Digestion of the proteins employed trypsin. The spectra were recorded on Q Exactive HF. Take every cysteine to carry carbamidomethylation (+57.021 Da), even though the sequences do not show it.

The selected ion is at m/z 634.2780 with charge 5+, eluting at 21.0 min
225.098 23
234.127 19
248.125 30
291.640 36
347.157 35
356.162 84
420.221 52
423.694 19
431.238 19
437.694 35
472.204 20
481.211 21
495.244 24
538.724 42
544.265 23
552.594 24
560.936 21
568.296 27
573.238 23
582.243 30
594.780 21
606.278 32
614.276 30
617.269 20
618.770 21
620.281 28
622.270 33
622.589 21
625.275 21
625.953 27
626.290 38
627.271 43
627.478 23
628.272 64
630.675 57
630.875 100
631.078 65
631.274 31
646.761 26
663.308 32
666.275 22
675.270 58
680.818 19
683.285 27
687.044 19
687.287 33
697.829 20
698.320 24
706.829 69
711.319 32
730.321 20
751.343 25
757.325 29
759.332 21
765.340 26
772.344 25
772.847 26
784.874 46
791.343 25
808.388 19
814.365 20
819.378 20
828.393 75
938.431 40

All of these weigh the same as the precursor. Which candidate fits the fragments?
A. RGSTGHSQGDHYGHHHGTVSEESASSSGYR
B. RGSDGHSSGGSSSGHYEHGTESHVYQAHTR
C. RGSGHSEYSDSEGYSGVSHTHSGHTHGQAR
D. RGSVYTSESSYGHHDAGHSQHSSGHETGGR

C fits best. Count the b and y ions that match: 2 for A, 1 for B, 23 for C and 1 for D.

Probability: 0.99
Interpreted peaks: [(225.098, "internal HS"), (248.125, "b5^2"), (291.640, "b6^2"), (347.157, "b7-18^2"), (356.162, "b7^2"), (431.238, "y4"), (437.694, "b8^2"), (472.204, "b9-18^2"), (481.211, "b9^2"), (495.244, "b5"), (538.724, "b10^2"), (544.265, "y10^2"), (552.594, "y16^3"), (568.296, "y5"), (573.238, "b11-18^2"), (582.243, "b11^2"), (594.780, "y11^2"), (625.953, "y18^3"), (626.290, "y18^3 M+1"), (630.675, "p-18^5"), (630.875, "p-17^5"), (631.078, "p-17^5 M+1"), (631.274, "p-17^5 M+2"), (646.761, "b12^2"), (663.308, "y12^2"), (666.275, "b13-18^2"), (675.270, "b13^2"), (697.829, "y13-18^2"), (698.320, "y13-17^2"), (706.829, "y13^2"), (711.319, "b7"), (765.340, "y22^3"), (784.874, "y15^2"), (819.378, "y16-18^2"), (828.393, "y16^2"), (938.431, "y18^2")]